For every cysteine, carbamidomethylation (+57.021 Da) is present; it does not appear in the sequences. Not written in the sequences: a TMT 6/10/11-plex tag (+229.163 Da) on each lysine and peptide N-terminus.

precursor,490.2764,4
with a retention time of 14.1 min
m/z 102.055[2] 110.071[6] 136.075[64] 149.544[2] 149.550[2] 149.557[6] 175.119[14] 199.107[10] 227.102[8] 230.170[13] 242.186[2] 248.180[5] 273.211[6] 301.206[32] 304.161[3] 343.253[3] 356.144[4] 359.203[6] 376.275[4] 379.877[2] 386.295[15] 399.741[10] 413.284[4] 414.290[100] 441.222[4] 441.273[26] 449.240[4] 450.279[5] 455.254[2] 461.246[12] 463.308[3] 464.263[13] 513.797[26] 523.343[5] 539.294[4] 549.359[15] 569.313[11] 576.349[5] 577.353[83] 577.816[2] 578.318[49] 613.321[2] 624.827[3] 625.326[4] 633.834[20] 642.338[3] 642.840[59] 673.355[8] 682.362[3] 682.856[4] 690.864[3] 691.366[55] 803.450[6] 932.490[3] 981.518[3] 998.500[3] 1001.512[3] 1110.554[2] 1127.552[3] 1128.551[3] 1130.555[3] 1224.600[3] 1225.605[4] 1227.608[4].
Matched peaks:
102.055,imm E
110.071,imm H
136.075,imm Y
175.119,y1
199.107,int PE-CO
227.102,int PE
230.170,cleaved tag
273.211,a1
301.206,b1
304.161,y2
356.144,int PEE
386.295,a2
399.741,y4^2+
414.290,b2
441.222,y3
455.254,y5-H2O^2+
461.246,y9^3+
464.263,y5^2+
513.797,y6^2+
549.359,a3
569.313,y7-H2O^2+
577.353,b3
578.318,y7^2+
633.834,y8-H2O^2+
642.840,y8^2+
682.362,y9-H2O^2+
682.856,y9-NH3^2+
691.366,y9^2+
803.450,b5
932.490,b6
Ranking:
- ALYPEEVEKHER | 0.90
Modifications: only the fixed ones
Calculated mass: 1957.0675 Da
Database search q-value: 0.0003
Protein match: 6-phosphofructo-2-kinase/fructose-2, 6-bisphosphatase-like protein (CTHT_0028610, G0S7S1)
Residues: 363-374
Protein's organism: Chaetomium thermophilum
Measured neutral mass: 1957.076 Da
Order not fixed by the main ion series: none

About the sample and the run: The biological source of the sample is Thermochaetoides thermophila. The sample: strain: CGMCC 3.17990; material: mycelium; medium: CCM medium; time: 3 days growth; temperature: 30, 50 and 55 °C mixed in one TMT set; fraction: 7. The proteins were cleaved with trypsin. Instrument and fragmentation method: Q Exactive Plus, HCD.